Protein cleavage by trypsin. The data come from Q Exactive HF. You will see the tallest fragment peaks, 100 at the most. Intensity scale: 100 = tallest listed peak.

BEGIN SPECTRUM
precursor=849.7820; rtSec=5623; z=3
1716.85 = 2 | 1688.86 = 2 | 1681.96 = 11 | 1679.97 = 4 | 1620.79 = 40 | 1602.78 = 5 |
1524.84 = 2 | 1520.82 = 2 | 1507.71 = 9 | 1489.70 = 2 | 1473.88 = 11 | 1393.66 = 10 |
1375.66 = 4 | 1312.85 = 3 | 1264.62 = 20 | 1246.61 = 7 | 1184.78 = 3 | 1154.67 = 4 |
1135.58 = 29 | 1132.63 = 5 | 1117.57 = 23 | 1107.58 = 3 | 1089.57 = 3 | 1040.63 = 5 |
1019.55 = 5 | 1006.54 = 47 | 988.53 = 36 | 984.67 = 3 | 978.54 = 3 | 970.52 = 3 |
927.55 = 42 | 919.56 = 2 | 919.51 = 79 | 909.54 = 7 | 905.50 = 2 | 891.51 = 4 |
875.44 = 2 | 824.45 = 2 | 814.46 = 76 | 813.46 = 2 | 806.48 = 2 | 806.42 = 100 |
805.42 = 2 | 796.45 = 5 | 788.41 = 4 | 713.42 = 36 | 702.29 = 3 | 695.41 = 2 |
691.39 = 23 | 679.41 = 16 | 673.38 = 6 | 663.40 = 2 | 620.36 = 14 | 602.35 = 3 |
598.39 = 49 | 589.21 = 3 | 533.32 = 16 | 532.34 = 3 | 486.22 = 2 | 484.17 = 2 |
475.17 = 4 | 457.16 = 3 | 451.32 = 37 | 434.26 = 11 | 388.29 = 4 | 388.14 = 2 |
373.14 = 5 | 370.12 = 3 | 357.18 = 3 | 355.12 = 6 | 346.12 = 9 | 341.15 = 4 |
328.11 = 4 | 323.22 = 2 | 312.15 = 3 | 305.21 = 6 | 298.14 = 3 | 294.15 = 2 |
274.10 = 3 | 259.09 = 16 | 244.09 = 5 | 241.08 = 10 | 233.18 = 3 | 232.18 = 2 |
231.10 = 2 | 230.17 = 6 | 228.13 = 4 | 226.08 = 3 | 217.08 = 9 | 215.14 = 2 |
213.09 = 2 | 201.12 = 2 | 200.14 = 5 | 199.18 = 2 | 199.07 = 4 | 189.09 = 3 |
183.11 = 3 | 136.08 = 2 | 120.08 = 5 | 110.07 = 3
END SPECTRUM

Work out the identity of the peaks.
451.32 y1 +K[TMTpro]
598.39 y2 +F
713.42 y3 +D
814.46 y4 +T
927.55 y5 +L
1040.63 y6 +L
1154.67 y7 +N
434.26 b1 +[TMTpro]-E
533.32 b2 +V
620.36 b3 +S
691.39 b4 +A
806.42 b5 +D
919.51 b6 +L
1006.54 b7 +S
1135.58 b8 +E
1264.62 b9 +E
1393.66 b10 +E
1507.71 b11 +N
1620.79 b12 +L
695.41 y3-18
796.45 y4-18
909.54 y5-18
602.35 b3-18
673.38 b4-18
788.41 b5-18
988.53 b7-18
1117.57 b8-18
1246.61 b9-18
1375.66 b10-18
1489.70 b11-18
1602.78 b12-18
1716.85 b13-17
663.40 a4
891.51 a6
978.54 a7
1107.58 a8
183.11 internal LS-18
189.09 internal SE-28
199.07 internal SE-18
200.14 internal NL-28
201.12 internal LS
215.14 internal LT
217.08 internal SE
226.08 internal EN-18
228.13 internal NL
231.10 internal EE-28
241.08 internal EE-18
244.09 internal EN
259.09 internal EE
274.10 internal SAD
328.11 internal SEE-18
346.12 internal SEE
355.12 internal EEN-18
357.18 internal ENL
370.12 internal EEE-18
373.14 internal EEN
388.14 internal EEE
475.17 internal SEEE
486.22 internal EENL
120.08 immonium F
305.21 tag ion

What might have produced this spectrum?
[TMTpro]-EVSADLSEEENLLTDFK[TMTpro]
Certainty: 99%
Alternatives: nothing close

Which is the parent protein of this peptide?
Receptor-type tyrosine-protein phosphatase zeta (Ptprz1, Q62656), residues 570 to 586.

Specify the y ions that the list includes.
y1, y2, y3, y4, y5, y6 and y7.

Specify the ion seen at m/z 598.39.
m/z 598.39 is due to y2, that is, the last 2 residues (FK), charge 1+.